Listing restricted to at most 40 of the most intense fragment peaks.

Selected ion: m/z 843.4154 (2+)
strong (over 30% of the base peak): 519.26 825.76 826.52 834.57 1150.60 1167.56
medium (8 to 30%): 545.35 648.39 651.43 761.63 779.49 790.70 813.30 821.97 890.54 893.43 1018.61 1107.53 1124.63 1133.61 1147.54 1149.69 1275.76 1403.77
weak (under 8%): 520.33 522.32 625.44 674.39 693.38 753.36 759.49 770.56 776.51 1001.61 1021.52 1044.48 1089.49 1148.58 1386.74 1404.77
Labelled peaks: nothing assigned
Top candidate: no confident match

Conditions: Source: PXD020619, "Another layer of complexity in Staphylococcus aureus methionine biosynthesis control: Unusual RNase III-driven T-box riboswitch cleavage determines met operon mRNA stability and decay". The sample was taken from Staphylococcus aureus subsp. aureus str. Newman. Experimental condition: strain: Newman; material: cells; medium: chemically defined medium without methionine; treatment: methionine addition after methionine deprivation; dose: 10 mM methionine. Cleaved with trypsin. Expect fragment mass errors of up to 0.5 m/z.